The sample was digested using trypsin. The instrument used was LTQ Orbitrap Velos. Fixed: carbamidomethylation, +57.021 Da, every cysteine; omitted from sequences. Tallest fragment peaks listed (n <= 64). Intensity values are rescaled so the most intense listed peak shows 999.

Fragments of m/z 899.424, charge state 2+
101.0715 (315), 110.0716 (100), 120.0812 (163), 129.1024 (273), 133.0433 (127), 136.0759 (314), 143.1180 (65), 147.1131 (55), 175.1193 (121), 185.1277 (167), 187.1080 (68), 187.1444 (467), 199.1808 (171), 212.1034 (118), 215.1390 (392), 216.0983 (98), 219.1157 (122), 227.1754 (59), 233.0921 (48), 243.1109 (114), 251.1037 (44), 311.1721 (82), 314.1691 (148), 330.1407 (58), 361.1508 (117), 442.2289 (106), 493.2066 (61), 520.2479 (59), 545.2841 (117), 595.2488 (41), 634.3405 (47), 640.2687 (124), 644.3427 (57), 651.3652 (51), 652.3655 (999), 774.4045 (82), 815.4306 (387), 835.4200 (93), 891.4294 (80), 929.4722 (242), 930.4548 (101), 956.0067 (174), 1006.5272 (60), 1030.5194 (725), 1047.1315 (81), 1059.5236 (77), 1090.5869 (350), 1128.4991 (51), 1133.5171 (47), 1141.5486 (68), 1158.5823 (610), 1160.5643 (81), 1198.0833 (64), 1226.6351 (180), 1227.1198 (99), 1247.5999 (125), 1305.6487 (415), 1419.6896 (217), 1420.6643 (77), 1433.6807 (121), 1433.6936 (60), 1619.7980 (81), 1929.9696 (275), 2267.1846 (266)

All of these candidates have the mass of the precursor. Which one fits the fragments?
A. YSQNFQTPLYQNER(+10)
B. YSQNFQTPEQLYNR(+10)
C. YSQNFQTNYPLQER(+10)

YSQNFQTNYPLQER(+10), listed as C.

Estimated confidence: confident
Identified fragments:
m/z 185.13: y1
m/z 314.17: y2
m/z 442.23: y3
m/z 652.37: y5
m/z 815.43: y6
m/z 929.47: y7
m/z 1030.52: y8
m/z 1158.58: y9
m/z 1305.65: y10
m/z 1419.69: y11
m/z 251.10: b2
m/z 493.21: b4
m/z 640.27: b5
m/z 1141.55: y9-17
m/z 233.09: b2-18
m/z 361.15: b3-18
m/z 216.10: int(SQ)
m/z 243.11: int(QN)
m/z 330.14: int(SQN)
m/z 101.07: imm Q
m/z 120.08: imm F
m/z 136.08: imm Y